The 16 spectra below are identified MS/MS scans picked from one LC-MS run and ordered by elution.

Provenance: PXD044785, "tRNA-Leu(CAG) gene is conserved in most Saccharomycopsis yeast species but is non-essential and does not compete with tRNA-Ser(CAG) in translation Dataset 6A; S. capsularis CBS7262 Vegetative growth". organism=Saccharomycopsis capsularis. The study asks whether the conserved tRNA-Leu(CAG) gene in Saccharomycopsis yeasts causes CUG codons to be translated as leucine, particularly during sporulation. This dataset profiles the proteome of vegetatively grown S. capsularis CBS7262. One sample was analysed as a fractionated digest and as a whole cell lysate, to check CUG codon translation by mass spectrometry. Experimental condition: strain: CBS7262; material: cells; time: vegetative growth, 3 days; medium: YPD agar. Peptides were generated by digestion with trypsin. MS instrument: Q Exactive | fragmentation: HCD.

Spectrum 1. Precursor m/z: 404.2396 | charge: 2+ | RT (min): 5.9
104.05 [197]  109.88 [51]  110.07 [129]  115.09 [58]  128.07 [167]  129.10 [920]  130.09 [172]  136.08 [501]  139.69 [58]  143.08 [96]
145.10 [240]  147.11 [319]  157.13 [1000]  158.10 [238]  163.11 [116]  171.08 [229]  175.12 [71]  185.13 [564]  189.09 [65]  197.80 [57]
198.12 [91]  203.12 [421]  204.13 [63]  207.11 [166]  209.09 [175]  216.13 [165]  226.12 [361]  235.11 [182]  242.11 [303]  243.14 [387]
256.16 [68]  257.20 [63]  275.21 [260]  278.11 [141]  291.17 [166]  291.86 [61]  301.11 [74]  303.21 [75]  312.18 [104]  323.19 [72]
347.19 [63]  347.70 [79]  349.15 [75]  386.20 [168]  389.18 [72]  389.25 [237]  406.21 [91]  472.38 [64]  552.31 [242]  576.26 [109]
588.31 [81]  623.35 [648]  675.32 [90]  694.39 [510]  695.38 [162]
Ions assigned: 147.11: y(1), 275.21: y(2), 389.25: y(3), 552.31: y(4), 623.35: y(5), 312.18: y(5)^2, 694.39: y(6), 347.70: y(6)^2, 185.13: b(2), 256.16: b(3), 129.10: y(1)-H2O, 130.09: y(1)-NH3, 257.20: y(2)-H2O, 157.13: a(2), 115.09: internal AA-CO, 143.08: internal AA, 207.11: internal AY-CO, 235.11: internal AY, 243.14: internal NK, 278.11: internal YN, 349.15: internal AYN, 406.21: internal YNK, 136.08: imm(Y)
Sequence: LAAYNKK
Reliability: 0.99
Could also be: -
Molecular formula: C37H62N10O10 | Calculated mass: 806.4650 Da | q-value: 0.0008

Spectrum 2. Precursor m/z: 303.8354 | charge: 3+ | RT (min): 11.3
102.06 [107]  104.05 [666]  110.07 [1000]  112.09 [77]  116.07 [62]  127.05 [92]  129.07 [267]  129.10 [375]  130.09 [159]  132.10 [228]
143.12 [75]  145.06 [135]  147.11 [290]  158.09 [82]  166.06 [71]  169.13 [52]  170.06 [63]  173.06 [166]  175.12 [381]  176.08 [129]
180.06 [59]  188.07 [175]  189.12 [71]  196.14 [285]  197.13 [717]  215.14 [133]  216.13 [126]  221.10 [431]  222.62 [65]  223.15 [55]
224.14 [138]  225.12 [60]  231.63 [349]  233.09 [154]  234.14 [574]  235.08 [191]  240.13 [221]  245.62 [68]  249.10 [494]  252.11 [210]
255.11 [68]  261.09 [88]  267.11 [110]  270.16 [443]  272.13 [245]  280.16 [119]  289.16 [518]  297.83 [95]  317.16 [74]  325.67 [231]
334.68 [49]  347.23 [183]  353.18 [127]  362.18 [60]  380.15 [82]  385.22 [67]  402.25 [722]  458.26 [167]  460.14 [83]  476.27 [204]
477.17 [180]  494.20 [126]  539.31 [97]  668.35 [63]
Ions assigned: 175.12: y(1), 289.16: y(2), 402.25: y(3), 539.31: y(4), 270.16: y(4)^2, 668.35: y(5), 334.68: y(5)^2, 158.09: y(1)-NH3, 272.13: y(2)-NH3, 385.22: y(3)-NH3, 325.67: y(5)-H2O^2, 224.14: b(2)-H2O, 225.12: b(2)-NH3, 353.18: b(3)-H2O, 245.62: b(4)-H2O^2, 297.83: prec-H2O^3, 102.06: imm(E), 110.07: imm(H), 112.09: imm(R-NH3)
Sequence: QIEHLNR
Reliability: 0.99
Could also be: -
Molecular formula: C38H64N14O12 | Calculated mass: 908.4828 Da | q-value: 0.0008

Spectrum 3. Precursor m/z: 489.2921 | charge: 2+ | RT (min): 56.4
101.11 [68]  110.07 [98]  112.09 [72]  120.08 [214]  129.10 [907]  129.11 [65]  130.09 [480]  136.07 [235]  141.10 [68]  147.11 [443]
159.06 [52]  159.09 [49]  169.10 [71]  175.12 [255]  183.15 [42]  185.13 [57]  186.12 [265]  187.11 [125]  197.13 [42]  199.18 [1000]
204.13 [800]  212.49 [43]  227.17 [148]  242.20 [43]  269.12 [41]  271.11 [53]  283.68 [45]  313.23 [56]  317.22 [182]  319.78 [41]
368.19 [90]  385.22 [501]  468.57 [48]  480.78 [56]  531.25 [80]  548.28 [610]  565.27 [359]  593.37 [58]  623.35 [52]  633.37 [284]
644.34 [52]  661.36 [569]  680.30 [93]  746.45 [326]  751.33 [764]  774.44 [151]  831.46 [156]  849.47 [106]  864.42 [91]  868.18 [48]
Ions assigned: 147.11: y(1), 204.13: y(2), 317.22: y(3), 593.37: y(5), 385.22: b(3), 548.28: b(4), 661.36: b(5), 774.44: b(6), 831.46: b(7), 129.10: y(1)-H2O, 130.09: y(1)-NH3, 186.12: y(2)-H2O, 187.11: y(2)-NH3, 368.19: b(3)-NH3, 644.34: b(5)-NH3, 129.11: a(1), 242.20: a(2), 633.37: a(5), 746.45: a(6), 480.78: prec-NH3^2, 199.18: internal IL-CO, 227.17: internal IL, 101.11: imm(K), 112.09: imm(R-NH3), 136.07: imm(Y)
Sequence: RLDYILGK
Reliability: 0.98
Could also be: -
Molecular formula: C45H76N12O12 | Calculated mass: 976.5706 Da | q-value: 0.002

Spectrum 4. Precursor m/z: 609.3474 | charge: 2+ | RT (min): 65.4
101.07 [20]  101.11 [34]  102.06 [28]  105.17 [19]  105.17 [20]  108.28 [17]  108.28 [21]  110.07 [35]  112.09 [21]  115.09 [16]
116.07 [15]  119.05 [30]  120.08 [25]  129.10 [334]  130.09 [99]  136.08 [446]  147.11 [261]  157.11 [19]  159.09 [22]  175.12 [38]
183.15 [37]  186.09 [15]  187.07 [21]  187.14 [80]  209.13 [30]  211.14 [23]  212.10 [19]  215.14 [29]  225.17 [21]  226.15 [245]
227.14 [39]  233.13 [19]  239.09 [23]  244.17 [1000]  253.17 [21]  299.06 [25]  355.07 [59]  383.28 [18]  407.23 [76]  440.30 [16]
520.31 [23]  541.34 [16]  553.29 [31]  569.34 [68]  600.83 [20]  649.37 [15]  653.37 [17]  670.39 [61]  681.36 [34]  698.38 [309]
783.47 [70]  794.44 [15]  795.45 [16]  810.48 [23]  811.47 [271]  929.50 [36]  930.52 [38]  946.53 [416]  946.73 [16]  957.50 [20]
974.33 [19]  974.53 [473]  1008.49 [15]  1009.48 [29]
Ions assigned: 147.11: y(1), 244.17: y(2), 407.23: y(3), 520.31: y(4), 383.28: b(3), 440.30: b(4), 569.34: b(5), 698.38: b(6), 811.47: b(7), 974.53: b(8), 129.10: y(1)-H2O, 130.09: y(1)-NH3, 226.15: y(2)-H2O, 227.14: y(2)-NH3, 253.17: b(2)-NH3, 681.36: b(6)-NH3, 794.44: b(7)-NH3, 957.50: b(8)-NH3, 541.34: a(5), 670.39: a(6), 783.47: a(7), 946.53: a(8), 600.83: prec-NH3^2, 187.07: internal GE, 101.11: imm(K), 102.06: imm(E), 112.09: imm(R-NH3), 136.08: imm(Y)
Sequence: RLLGEELYPK
Reliability: 0.99
Could also be: -
Molecular formula: C56H92N14O16 | Calculated mass: 1216.6816 Da | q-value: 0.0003

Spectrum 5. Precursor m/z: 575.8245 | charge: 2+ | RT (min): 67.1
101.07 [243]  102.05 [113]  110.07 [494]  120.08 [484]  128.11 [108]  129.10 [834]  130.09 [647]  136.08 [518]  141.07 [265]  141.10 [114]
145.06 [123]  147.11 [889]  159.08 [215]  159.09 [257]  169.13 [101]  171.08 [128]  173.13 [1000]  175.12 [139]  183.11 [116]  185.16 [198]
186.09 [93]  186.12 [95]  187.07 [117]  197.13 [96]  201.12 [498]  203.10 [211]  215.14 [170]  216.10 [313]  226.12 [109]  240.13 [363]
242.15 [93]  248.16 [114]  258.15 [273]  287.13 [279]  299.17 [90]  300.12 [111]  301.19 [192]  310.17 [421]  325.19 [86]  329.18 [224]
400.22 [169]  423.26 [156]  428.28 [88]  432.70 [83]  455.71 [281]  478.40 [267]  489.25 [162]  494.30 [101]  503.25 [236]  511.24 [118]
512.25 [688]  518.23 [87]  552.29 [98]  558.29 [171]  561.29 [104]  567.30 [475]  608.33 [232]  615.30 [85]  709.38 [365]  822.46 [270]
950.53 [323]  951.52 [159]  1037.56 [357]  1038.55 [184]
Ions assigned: 147.11: y(1), 310.17: y(2), 423.26: y(3), 494.30: y(4), 608.33: y(5), 709.38: y(6), 822.46: y(7), 950.53: y(9), 1037.56: y(10), 201.12: b(2), 258.15: b(3), 329.18: b(4), 129.10: y(1)-H2O, 130.09: y(1)-NH3, 183.11: b(2)-H2O, 240.13: b(3)-H2O, 173.13: a(2), 301.19: a(4), 145.06: internal SG, 186.09: internal NA, 197.13: internal LT-H2O, 215.14: internal LT, 216.10: internal TN, 242.15: internal GAL, 287.13: internal TNA, 299.17: internal NAI, 400.22: internal ALTN, 136.08: imm(Y)
Sequence: ISGALTNAIYK
Reliability: 0.99
Could also be: -
Molecular formula: C52H87N13O16 | Calculated mass: 1149.6394 Da | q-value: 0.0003

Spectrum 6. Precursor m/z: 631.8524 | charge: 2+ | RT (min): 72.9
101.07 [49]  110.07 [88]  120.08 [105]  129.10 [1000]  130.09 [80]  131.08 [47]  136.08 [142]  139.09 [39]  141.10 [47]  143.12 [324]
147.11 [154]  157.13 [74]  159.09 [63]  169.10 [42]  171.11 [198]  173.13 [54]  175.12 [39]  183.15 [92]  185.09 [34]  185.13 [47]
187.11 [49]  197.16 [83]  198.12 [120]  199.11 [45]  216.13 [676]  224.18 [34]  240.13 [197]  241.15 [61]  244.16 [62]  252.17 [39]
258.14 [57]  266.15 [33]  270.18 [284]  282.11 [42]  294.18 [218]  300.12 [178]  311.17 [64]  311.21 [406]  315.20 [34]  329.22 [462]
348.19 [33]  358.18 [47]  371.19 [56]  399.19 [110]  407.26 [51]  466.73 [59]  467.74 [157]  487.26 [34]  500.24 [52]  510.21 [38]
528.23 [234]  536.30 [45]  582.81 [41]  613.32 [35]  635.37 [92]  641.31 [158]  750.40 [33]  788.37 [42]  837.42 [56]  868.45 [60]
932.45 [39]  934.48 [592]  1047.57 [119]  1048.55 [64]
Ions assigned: 147.11: y(1), 294.18: y(2), 407.26: y(3), 536.30: y(4), 635.37: y(5), 750.40: y(6), 934.48: y(8), 467.74: y(8)^2, 1047.57: y(9), 216.13: b(2), 329.22: b(3), 129.10: y(1)-H2O, 130.09: y(1)-NH3, 198.12: b(2)-H2O, 199.11: b(2)-NH3, 311.21: b(3)-H2O, 185.09: internal PS, 282.11: internal PSD-H2O, 300.12: internal PSD, 399.19: internal PSDV, 528.23: internal PSDVE, 641.31: internal PSDVEI, 120.08: imm(F)
Sequence: SKLPSDVEIFK
Reliability: 0.99
Could also be: -
Molecular formula: C58H95N13O18 | Calculated mass: 1261.6918 Da | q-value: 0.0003

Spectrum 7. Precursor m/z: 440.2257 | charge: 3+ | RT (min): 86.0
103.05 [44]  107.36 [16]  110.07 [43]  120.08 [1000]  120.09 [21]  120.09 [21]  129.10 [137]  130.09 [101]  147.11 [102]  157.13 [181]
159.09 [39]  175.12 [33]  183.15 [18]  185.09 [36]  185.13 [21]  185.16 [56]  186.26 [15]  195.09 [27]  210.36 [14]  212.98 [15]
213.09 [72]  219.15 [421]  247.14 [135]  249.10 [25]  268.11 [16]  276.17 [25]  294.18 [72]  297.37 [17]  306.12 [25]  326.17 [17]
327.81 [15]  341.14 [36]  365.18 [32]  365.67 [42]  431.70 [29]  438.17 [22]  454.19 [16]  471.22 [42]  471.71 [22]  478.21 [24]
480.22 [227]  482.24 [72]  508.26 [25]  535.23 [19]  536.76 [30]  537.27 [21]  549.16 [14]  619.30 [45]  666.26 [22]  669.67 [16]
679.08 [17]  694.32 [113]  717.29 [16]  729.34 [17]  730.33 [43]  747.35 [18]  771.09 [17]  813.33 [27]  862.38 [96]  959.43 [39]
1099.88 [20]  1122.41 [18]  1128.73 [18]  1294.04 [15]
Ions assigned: 147.11: y(1), 294.18: y(2), 482.24: y(4), 619.30: y(5), 747.35: y(6), 862.38: y(7), 431.70: y(7)^2, 959.43: y(8), 480.22: y(8)^2, 536.76: y(9)^2, 247.14: b(2), 129.10: y(1)-H2O, 130.09: y(1)-NH3, 276.17: y(2)-H2O, 730.33: y(6)-NH3, 365.67: y(6)-NH3^2, 471.22: y(8)-H2O^2, 471.71: y(8)-NH3^2, 219.15: a(2), 185.09: internal PD-CO, 195.09: internal HG, 213.09: internal PD, 326.17: internal LPD, 341.14: internal PDQ, 438.17: internal DQHG, 478.21: internal PDQH, 535.23: internal PDQHG, 666.26: internal PDQHGM, 110.07: imm(H), 120.08: imm(F)
Sequence: FVLPDQHGMFK
Reliability: 0.99
Could also be: -
Molecular formula: C62H91N15O15S | Calculated mass: 1317.6540 Da | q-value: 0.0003

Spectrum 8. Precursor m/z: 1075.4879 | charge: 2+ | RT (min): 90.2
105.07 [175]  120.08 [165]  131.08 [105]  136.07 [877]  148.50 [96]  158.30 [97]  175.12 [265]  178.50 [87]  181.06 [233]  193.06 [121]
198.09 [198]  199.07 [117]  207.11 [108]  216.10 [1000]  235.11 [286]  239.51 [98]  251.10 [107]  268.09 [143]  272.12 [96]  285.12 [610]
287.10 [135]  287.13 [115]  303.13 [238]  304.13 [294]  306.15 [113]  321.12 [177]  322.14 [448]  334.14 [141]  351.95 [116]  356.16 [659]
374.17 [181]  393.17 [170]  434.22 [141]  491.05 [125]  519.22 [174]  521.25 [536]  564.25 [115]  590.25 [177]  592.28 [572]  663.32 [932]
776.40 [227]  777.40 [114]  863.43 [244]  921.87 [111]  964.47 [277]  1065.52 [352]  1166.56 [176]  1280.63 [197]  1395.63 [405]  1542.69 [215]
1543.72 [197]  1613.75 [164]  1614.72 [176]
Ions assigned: 175.12: y(1), 306.15: y(2), 434.22: y(3), 521.25: y(4), 592.28: y(5), 663.32: y(6), 776.40: y(7), 863.43: y(8), 964.47: y(9), 1065.52: y(10), 1166.56: y(11), 1280.63: y(12), 1395.63: y(13), 1613.75: y(15), 216.10: b(2), 303.13: b(3), 374.17: b(4), 198.09: b(2)-H2O, 199.07: b(2)-NH3, 285.12: b(3)-H2O, 356.16: b(4)-H2O, 519.22: b(5)-H2O, 590.25: b(6)-H2O, 235.11: internal AY, 287.13: internal QSA, 304.13: internal SAY-H2O, 322.14: internal SAY, 393.17: internal SAYA, 120.08: imm(F), 136.07: imm(Y)
Sequence: SQSAYAFDNTTTSIAASQMR
Reliability: 0.99
Could also be: -
Molecular formula: C89H140N26O34S | Calculated mass: 2148.9746 Da | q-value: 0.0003

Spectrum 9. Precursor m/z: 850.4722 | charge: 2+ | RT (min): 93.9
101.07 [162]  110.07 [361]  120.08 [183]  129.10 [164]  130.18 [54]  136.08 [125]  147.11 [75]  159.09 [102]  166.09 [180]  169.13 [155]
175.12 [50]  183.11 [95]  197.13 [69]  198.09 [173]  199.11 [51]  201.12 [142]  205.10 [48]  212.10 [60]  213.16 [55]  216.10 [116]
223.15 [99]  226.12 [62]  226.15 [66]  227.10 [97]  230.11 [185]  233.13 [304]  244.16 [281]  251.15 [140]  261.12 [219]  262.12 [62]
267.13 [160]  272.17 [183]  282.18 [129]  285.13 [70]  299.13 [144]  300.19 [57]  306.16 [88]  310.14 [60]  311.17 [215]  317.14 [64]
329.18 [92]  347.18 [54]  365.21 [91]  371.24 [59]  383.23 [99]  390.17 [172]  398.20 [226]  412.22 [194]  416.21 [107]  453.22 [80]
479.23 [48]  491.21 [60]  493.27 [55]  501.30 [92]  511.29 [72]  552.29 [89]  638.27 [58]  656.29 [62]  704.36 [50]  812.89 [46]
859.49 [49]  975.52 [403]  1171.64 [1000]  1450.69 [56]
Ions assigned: 175.12: y(1), 272.17: y(2), 371.24: y(3), 975.52: y(9), 1171.64: y(11), 201.12: b(2), 329.18: b(3), 416.21: b(4), 183.11: b(2)-H2O, 311.17: b(3)-H2O, 398.20: b(4)-H2O, 511.29: b(5)-H2O, 299.13: internal TQS-H2O, 317.14: internal TQS, 101.07: imm(Q), 136.08: imm(Y)
Sequence: VTQSLPVPGTSYVVPR
Reliability: 0.99
Could also be: -
Molecular formula: C77H126N20O23 | Calculated mass: 1698.9305 Da | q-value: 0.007

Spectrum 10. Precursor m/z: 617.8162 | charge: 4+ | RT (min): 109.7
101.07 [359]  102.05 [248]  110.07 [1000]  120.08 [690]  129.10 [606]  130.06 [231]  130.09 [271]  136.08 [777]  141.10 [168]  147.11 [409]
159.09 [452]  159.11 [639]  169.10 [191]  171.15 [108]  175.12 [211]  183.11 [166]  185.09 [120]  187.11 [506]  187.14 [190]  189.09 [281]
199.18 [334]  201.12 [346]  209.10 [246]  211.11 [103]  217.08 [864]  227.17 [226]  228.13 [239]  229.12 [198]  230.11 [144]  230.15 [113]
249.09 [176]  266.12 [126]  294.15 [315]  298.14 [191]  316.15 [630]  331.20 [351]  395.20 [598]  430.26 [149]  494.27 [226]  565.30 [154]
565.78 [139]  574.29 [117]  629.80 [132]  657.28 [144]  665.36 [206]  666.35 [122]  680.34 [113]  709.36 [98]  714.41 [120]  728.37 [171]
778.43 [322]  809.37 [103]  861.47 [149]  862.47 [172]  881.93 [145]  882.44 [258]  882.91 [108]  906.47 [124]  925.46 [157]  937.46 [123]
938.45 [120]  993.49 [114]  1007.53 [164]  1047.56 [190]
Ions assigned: 147.11: y(1), 294.15: y(2), 395.20: y(3), 494.27: y(4), 187.11: b(2), 316.15: b(3), 129.10: y(1)-H2O, 130.09: y(1)-NH3, 230.15: y(2)-CH4SO, 331.20: y(3)-CH4SO, 430.26: y(4)-CH4SO, 714.41: y(7)-CH4SO, 1047.56: y(9)-CH4SO, 169.10: b(2)-H2O, 298.14: b(3)-H2O, 159.11: a(2), 101.07: imm(Q), 102.05: imm(E), 110.07: imm(H), 120.08: imm(F), 159.09: imm(W)
Sequence: VSEVVQHELAHQWFGNLVTM(ox)K
Reliability: 0.90
Could also be: -
Molecular formula: C111H170N30O32S | Calculated mass: 2467.2318 Da | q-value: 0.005

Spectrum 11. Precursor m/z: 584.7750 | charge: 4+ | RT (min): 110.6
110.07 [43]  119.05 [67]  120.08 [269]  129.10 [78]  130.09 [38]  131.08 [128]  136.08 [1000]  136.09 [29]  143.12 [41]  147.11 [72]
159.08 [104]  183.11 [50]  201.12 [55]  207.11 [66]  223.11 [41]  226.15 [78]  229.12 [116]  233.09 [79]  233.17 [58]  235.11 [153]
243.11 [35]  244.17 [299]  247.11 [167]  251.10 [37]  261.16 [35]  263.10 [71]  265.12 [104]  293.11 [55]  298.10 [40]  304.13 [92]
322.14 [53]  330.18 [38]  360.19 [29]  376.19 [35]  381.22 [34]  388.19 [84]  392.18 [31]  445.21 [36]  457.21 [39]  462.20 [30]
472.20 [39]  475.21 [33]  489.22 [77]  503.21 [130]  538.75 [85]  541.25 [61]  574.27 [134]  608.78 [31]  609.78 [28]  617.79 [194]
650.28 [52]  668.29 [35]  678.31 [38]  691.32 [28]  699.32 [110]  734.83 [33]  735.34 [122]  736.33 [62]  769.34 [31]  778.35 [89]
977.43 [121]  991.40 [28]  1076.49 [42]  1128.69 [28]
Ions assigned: 147.11: y(1), 244.17: y(2), 381.22: y(3), 541.25: y(4), 678.31: y(5), 735.34: y(6), 977.43: y(8), 489.22: y(8)^2, 1076.49: y(9), 538.75: y(9)^2, 574.27: y(10)^2, 617.79: y(11)^2, 699.32: y(12)^2, 734.83: y(13)^2, 778.35: y(14)^2, 293.11: b(2), 668.29: b(5), 129.10: y(1)-H2O, 130.09: y(1)-NH3, 226.15: y(2)-H2O, 608.78: y(11)-H2O^2, 769.34: y(14)-H2O^2, 388.19: b(3)-H2O, 503.21: b(4)-H2O, 650.28: b(5)-H2O, 265.12: a(2), 131.08: internal SA-CO, 159.08: internal SA, 183.11: internal LS-H2O, 201.12: internal LS, 207.11: internal AY-CO, 223.11: internal YS-CO, 229.12: internal LD, 233.09: internal YS-H2O, 233.17: internal FL-CO, 235.11: internal AY, 243.11: internal NQ, 251.10: internal YS, 261.16: internal FL, 263.10: internal DF, 298.10: internal HC(cam), 304.13: internal SAY-H2O, 322.14: internal SAY, 376.19: internal LDF, 110.07: imm(H), 120.08: imm(F), 136.08: imm(Y)
Sequence: EYLDFLSAYSAVNQGHC(cam)HPK
Reliability: 0.99
Could also be: -
Molecular formula: C104H150N28O32S | Calculated mass: 2335.0692 Da | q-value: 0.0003

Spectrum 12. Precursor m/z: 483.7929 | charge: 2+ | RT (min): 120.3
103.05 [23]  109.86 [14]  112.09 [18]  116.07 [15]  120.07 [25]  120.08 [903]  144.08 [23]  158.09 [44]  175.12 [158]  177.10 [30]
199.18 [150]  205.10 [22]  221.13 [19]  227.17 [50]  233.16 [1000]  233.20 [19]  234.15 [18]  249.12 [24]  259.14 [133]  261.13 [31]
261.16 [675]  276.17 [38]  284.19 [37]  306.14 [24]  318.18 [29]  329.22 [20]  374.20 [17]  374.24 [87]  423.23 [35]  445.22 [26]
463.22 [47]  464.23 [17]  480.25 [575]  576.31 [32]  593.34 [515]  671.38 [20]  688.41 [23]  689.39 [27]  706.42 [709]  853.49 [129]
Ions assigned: 175.12: y(1), 276.17: y(2), 423.23: y(3), 480.25: y(4), 593.34: y(5), 706.42: y(6), 853.49: y(7), 261.16: b(2), 374.24: b(3), 158.09: y(1)-NH3, 259.14: y(2)-NH3, 463.22: y(4)-NH3, 576.31: y(5)-NH3, 688.41: y(6)-H2O, 689.39: y(6)-NH3, 233.16: a(2), 177.10: internal GF-CO, 199.18: internal LI-CO, 205.10: internal GF, 221.13: internal FT-CO, 227.17: internal LI, 249.12: internal FT, 284.19: internal LIG, 306.14: internal GFT, 318.18: internal IGF, 112.09: imm(R-NH3), 120.08: imm(F)
Sequence: LFLIGFTR
Reliability: 0.99
Could also be: -
Molecular formula: C48H75N11O10 | Calculated mass: 965.5698 Da | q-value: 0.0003

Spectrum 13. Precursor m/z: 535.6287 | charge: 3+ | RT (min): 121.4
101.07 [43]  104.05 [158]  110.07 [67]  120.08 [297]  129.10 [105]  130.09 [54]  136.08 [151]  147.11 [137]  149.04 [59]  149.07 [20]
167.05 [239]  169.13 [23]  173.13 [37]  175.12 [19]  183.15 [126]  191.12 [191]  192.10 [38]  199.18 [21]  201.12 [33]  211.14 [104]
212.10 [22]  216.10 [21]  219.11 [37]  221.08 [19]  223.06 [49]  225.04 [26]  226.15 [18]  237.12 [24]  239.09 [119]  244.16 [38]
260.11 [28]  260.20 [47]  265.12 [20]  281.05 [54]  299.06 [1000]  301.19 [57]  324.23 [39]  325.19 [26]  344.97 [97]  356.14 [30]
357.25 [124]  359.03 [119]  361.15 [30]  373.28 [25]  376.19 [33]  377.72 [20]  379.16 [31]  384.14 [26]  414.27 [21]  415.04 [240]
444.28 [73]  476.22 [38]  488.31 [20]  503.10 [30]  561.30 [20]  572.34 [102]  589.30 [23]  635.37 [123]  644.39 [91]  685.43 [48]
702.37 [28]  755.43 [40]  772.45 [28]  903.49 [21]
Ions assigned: 147.11: y(1), 260.20: y(2), 357.25: y(3), 444.28: y(4), 644.39: y(6), 772.45: y(7), 903.49: y(8), 265.12: b(2), 379.16: b(3), 476.22: b(4), 589.30: b(5), 702.37: b(6), 129.10: y(1)-H2O, 130.09: y(1)-NH3, 755.43: y(7)-NH3, 377.72: y(7)-H2O^2, 361.15: b(3)-H2O, 237.12: a(2), 561.30: a(5), 324.23: internal PLL, 325.19: internal NPL, 101.07: imm(Q), 104.05: imm(M), 136.08: imm(Y)
Sequence: YTNPLLMQSLSPLK
Reliability: 0.99
Could also be: -
Molecular formula: C73H121N17O21S | Calculated mass: 1603.8644 Da | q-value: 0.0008

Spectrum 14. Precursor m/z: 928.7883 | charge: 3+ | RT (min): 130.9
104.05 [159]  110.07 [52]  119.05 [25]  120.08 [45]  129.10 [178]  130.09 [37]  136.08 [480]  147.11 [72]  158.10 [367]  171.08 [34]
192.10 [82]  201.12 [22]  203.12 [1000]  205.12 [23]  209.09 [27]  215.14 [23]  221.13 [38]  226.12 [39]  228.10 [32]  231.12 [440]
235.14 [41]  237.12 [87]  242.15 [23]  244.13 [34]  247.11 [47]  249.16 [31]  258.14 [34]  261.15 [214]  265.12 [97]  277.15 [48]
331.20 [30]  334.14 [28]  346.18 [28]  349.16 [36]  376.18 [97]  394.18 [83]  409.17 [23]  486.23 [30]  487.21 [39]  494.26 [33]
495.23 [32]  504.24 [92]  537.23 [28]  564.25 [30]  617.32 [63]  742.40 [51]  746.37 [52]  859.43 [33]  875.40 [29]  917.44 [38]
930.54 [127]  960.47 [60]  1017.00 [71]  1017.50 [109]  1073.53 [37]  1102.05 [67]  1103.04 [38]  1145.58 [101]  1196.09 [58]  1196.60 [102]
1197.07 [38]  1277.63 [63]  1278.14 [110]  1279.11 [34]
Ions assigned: 147.11: y(1), 261.15: y(2), 376.18: y(3), 504.24: y(4), 617.32: y(5), 746.37: y(6), 875.40: y(7), 859.43: y(14)^2, 960.47: y(16)^2, 1017.00: y(17)^2, 129.10: y(1)-H2O, 130.09: y(1)-NH3, 244.13: y(2)-NH3, 486.23: y(4)-H2O, 487.21: y(4)-NH3, 1196.09: b(21)-H2O^2, 409.17: internal YTSG, 104.05: imm(M), 136.08: imm(Y), 1017.50: y(17)^2 13C, 1196.60: b(21)-H2O^2 13C
Sequence: MIYTSGVISDITREETLEELQDNK
Reliability: 0.85
Could also be: -
Molecular formula: C118H194N30O45S | Calculated mass: 2783.3535 Da | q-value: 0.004

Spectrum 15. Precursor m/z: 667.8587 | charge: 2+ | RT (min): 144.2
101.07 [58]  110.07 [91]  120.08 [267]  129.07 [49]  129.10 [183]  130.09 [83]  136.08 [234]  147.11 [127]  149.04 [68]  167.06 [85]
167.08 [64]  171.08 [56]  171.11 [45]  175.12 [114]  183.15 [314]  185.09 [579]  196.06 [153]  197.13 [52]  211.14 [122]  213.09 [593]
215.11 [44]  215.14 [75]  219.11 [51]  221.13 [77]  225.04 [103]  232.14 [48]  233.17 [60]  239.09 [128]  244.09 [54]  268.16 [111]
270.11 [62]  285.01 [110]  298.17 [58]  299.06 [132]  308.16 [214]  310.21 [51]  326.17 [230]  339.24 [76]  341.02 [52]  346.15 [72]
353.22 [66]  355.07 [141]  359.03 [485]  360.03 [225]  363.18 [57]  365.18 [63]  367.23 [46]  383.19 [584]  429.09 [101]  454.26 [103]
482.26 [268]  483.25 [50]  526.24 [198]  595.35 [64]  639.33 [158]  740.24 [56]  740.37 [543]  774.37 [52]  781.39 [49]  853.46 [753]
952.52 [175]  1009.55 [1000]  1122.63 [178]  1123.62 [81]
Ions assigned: 175.12: y(1), 232.14: y(2), 363.18: y(3), 526.24: y(4), 639.33: y(5), 740.37: y(6), 853.46: y(7), 952.52: y(8), 1009.55: y(9), 1122.63: y(10), 213.09: b(2), 326.17: b(3), 383.19: b(4), 482.26: b(5), 595.35: b(6), 215.11: y(2)-NH3, 346.15: y(3)-NH3, 308.16: b(3)-H2O, 365.18: b(4)-H2O, 185.09: a(2), 298.17: a(3), 454.26: a(5), 171.11: internal IG, 183.15: internal PI-CO, 197.13: internal IT-H2O, 211.14: internal PI, 215.14: internal IT, 268.16: internal PIG, 367.23: internal PIGV, 136.08: imm(Y)
Sequence: DPIGVITLYMGR
Reliability: 0.99
Could also be: -
Molecular formula: C60H99N15O17S | Calculated mass: 1333.7064 Da | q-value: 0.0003

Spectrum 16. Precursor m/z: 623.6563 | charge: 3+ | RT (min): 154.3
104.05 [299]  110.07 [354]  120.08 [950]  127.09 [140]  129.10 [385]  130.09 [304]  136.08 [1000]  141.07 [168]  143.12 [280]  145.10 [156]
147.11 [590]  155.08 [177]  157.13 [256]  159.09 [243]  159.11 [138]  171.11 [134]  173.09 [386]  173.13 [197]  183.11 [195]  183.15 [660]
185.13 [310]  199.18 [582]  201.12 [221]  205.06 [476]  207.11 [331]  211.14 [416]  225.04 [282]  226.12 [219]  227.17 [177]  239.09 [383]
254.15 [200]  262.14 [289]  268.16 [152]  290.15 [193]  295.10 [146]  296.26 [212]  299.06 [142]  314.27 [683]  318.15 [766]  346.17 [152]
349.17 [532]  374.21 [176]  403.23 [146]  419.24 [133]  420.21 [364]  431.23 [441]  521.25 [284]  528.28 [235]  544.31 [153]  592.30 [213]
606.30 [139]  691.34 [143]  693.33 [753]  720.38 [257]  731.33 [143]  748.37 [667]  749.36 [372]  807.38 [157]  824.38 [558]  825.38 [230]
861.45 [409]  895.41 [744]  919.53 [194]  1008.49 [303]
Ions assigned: 147.11: y(1), 262.14: y(2), 824.38: y(8), 895.41: y(9), 1008.49: y(10), 205.06: b(2), 318.15: b(3), 528.28: b(5), 691.34: b(6), 748.37: b(7), 861.45: b(8), 129.10: y(1)-H2O, 130.09: y(1)-NH3, 141.07: b(2)-CH4SO, 254.15: b(3)-CH4SO, 290.15: a(3), 720.38: a(7), 268.16: internal GLP, 374.21: internal PIY, 431.23: internal PIYG, 544.31: internal PIYGI, 104.05: imm(M), 136.08: imm(Y)
Sequence: M(ox)GLPIYGIIAM(ox)TATAADK
Reliability: 0.99
Could also be: -
Molecular formula: C82H137N19O26S2 | Calculated mass: 1867.9424 Da | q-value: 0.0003